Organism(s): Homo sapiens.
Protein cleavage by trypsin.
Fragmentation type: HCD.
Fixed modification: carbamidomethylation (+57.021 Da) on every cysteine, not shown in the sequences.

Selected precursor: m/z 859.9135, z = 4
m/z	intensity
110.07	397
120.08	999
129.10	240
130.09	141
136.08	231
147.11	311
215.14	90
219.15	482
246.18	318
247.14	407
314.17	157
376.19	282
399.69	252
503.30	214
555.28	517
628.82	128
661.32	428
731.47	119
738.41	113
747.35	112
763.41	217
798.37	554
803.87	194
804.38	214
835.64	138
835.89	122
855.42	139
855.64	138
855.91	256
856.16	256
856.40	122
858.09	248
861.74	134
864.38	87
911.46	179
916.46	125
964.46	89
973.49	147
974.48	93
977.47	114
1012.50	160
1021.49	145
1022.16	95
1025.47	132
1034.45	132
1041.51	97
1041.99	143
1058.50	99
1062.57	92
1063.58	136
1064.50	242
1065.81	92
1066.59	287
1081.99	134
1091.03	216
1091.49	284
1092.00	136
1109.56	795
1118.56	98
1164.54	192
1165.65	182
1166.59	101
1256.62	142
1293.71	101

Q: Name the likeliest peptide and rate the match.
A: VFEMSQDKNLYHNLCTSLFPTIHGNDEVK [0.99]

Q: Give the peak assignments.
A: 147.11 -> y1, 246.18 -> y2, 661.32 -> y6, 798.37 -> y7, 399.69 -> y7(2+), 911.46 -> y8, 1012.50 -> y9, 1109.56 -> y10, 555.28 -> y10(2+), 1256.62 -> y11, 628.82 -> y11(2+), 1041.51 -> y18(2+), 977.47 -> y25(3+), 247.14 -> b2, 376.19 -> b3, 803.87 -> b13(2+), 1164.54 -> b19(2+), 1064.50 -> b27(3+), 129.10 -> y1-18, 130.09 -> y1-17, 964.46 -> y17-17(2+), 1025.47 -> b17-18(2+), 1081.99 -> b18-18(2+), 219.15 -> a2, 855.42 -> p-18(4+), 215.14 -> TI internal, 110.07 -> Imm-H, 120.08 -> Imm-F, 136.08 -> Imm-Y, 804.38 -> b13(2+) iso1